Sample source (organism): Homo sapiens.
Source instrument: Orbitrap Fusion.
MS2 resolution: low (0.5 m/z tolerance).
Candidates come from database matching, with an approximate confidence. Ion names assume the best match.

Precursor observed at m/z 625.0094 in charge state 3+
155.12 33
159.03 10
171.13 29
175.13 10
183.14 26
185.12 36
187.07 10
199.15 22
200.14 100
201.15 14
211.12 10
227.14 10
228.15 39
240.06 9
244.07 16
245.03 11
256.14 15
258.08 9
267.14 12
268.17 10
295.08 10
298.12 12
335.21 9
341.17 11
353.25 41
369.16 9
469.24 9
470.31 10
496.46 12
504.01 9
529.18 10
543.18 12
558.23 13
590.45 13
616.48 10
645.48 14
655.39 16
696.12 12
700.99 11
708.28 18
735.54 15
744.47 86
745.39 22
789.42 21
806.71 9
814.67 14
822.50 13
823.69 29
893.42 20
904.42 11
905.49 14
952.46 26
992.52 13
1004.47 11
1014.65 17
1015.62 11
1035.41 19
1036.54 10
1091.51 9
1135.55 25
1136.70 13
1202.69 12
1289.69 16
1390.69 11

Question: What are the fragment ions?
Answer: 155.12 -> y1 +K[Label:13C(6)15N(2)], 256.14 -> y2 +T, 353.25 -> y3 +P, 1014.65 -> y9, 558.23 -> y10(2+) +T, 1202.69 -> y11 +S, 1289.69 -> y12 +S, 1390.69 -> y13 +T, 696.12 -> y13(2+), 744.47 -> y14(2+) +P, 823.69 -> y16(2+) +GT, 228.15 -> b2 +NL, 335.21 -> y3-H2O, 735.54 -> y14-H2O(2+), 211.12 -> b2-NH3, 267.14 -> b3-H2O, 369.16 -> b4-NH3, 200.14 -> a2, 1015.62 -> y9 13C

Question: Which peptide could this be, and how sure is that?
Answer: NLGTPTSSTPR[Label:13C(6)15N(4)]PSITPTK[Label:13C(6)15N(2)] [0.99]